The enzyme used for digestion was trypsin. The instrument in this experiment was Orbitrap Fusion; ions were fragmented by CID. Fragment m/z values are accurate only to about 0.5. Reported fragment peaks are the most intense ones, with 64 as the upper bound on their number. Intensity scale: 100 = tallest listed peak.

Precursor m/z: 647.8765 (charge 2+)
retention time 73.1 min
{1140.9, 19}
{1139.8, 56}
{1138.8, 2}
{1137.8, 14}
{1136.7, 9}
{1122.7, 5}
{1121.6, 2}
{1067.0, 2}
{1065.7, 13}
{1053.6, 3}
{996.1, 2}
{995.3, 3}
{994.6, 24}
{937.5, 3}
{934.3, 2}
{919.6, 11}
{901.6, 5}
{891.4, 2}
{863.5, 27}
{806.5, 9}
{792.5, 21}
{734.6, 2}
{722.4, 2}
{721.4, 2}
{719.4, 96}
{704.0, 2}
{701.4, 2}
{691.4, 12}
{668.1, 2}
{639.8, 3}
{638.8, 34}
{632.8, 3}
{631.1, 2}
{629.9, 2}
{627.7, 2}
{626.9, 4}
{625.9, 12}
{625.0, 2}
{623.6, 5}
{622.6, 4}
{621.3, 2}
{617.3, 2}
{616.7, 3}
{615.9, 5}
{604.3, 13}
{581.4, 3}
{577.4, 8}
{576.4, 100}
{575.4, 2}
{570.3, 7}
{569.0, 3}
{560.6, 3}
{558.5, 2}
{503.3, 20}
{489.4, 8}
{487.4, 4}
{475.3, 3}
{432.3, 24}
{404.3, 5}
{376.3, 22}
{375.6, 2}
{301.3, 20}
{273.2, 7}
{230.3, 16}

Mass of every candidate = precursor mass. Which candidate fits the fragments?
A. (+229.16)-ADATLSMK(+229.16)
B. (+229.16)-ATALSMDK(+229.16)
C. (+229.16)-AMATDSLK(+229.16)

(C)
Matched b and y ions by option: 7 for A, 5 for B and 14 for C.

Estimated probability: 99%
Marked peaks:
* 576.4 = y3
* 719.4 = b5
* 638.8 = parent-18^2
* 863.5 = y6
* 994.6 = y7
* 432.3 = b2
* 376.3 = y1
* 792.5 = y5
* 503.3 = b3
* 301.3 = b1
* 604.3 = b4
* 691.4 = y4
* 919.6 = b7
* 806.5 = b6
* 577.4 = y3 iso1
* 489.4 = y2
* 273.2 = a1
* 901.6 = b7-18
* 404.3 = a2
* 475.3 = a3
* 701.4 = b5-18
* 558.5 = y3-18